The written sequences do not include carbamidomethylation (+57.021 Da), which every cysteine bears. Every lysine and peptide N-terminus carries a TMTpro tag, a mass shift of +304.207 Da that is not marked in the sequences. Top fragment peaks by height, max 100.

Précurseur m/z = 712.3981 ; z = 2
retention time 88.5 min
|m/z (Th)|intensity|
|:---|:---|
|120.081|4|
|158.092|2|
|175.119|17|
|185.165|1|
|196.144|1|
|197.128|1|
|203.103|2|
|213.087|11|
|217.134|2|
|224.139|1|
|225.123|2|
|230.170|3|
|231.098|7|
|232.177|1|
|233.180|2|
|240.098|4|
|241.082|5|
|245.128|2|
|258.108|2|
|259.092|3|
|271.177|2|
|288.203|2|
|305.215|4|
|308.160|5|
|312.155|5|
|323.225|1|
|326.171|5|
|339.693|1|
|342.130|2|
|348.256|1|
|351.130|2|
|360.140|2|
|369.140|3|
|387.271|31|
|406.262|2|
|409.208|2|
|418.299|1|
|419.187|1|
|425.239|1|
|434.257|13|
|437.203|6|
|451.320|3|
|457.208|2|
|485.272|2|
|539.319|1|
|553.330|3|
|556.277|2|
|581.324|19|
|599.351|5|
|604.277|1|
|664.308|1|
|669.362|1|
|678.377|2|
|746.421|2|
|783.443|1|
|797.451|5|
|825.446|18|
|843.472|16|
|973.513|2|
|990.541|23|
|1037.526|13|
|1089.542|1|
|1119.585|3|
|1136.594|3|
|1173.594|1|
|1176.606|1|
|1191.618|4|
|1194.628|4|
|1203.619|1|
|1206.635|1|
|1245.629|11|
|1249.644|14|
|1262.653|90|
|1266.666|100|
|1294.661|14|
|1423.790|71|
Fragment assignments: 120.081 imm F; 158.092 y1-NH3; 175.119 y1; 271.177 y2-NH3; 288.203 y2; 305.215 intact tag; 312.155 internal-PDV; 387.271 y3; 406.262 a1; 425.239 internal-PDVL; 434.257 b1; 457.208 internal-PFPD; 485.272 y4-NH3; 553.330 a2; 556.277 internal-PFPDV; 581.324 b2; 599.351 y5; 669.362 internal-PFPDVL; 678.377 b3; 746.421 y6; 797.451 a4; 825.446 b4; 843.472 y7; 973.513 y8-NH3; 990.541 y8; 1037.526 b6; 1136.594 b7; 1423.790 precursor
Candidates:
  EFPFPDVLR - 0.99
Modifications: only the fixed ones
Formula: C62[13C]7H103N13[15N]2O17
Mass error: -1.1 ppm
Share of listed intensity explained: 45%
Bonds covered: 7 of 8
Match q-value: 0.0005
Protein match: TBC1 domain family member 17 (Tbc1d17, A6JAS9)
Position in protein: 504-512
Taxon: Rattus norvegicus
Stretches of unproven order: P5-D6

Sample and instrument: The sample originates from Rattus norvegicus. Recorded for this sample: material: hippocampus; time: aged (70 weeks old at start); tmt mix: ethanol gavage and water gavage rats; fraction: 6. Proteins were proteolysed with trypsin. These spectra were measured on Q Exactive HF.